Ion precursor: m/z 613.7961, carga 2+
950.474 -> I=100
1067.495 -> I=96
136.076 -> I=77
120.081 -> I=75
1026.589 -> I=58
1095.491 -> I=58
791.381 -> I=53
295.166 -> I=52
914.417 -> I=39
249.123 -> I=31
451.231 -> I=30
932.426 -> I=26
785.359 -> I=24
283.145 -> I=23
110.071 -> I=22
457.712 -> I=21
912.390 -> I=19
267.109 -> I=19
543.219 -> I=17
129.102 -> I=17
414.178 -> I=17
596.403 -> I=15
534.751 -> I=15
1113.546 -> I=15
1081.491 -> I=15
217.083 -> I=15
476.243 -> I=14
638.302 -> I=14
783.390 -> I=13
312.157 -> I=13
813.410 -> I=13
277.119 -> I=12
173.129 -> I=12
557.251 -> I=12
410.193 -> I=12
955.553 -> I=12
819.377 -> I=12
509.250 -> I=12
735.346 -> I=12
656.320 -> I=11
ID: FEHENKFYI (0.99)
Modifications: none; Precursor error: +0.7 ppm; Share of listed intensity explained: 63%; Observed mass: 1225.578 Da; Residues whose order the peaks leave open: F1-E2, N5-K6
Marked peaks: 110.07 = H immonium; 120.08 = F immonium; 136.08 = Y immonium; 249.12 = a2; 267.11 = EH internal; 277.12 = b2; 295.17 = y2; 414.18 = b3; 457.71 = b7-H2O 2+; 509.25 = HENK internal; 543.22 = b4; 785.36 = b6; 813.41 = y6; 914.42 = b7-H2O; 932.43 = b7; 950.47 = y7; 1067.50 = a8; 1095.49 = b8

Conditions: Taxonomy: Homo sapiens. Protease treatment was omitted before the peptides were measured. These spectra were measured on Orbitrap Ascend.